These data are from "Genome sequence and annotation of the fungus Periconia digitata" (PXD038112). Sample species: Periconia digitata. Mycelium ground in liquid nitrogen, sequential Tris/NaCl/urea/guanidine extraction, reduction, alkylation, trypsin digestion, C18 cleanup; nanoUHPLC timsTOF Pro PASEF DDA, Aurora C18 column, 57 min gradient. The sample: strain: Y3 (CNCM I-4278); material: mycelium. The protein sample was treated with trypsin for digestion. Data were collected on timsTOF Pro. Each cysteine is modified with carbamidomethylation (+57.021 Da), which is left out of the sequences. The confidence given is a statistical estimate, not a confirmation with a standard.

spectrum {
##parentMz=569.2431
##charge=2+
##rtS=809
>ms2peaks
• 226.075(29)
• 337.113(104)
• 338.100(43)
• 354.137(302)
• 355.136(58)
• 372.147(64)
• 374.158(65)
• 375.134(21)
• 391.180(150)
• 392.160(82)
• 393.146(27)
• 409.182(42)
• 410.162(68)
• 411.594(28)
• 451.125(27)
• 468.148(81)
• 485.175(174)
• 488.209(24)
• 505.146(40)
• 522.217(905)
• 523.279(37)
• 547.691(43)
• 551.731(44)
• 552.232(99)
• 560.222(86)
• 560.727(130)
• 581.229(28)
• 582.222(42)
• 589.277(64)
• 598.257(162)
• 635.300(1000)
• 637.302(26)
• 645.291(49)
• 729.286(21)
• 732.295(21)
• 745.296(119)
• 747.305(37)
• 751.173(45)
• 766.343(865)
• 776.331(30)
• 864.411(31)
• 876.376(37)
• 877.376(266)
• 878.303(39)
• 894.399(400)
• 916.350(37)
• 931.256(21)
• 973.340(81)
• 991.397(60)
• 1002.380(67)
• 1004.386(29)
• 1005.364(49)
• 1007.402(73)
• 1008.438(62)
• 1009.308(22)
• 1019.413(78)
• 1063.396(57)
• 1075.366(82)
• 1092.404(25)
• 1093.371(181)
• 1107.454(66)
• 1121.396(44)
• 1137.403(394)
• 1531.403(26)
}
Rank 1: ENQMIMEDK, 99%
Mods: none | Formula: C45H76N12O18S2 | Calculated monoisotopic mass: 1136.4842 Da | Mass error: -11.0 ppm | Matched intensity: 63% | Backbone bonds with an ion: 6 of 8 | Source protein: Heat shock protein Hsp88 (PDIGIT_LOCUS334, A0A9W4U1M1) | Organism: Periconia digitata | Observed mass: 1136.472 Da
Fragment annotation: b3-H2O = 354.137; b3 = 372.147; y3-NH3 = 374.158; y3 = 391.180; b4-H2O = 485.175; y4 = 522.217; parent-NH3^2+ = 560.727; b5-H2O = 598.257; y5 = 635.300; b6-H2O = 729.286; b6 = 747.305; y6 = 766.343; y7-H2O = 876.376; y7-NH3 = 877.376; y7 = 894.399; y8-NH3 = 991.397; y8 = 1008.438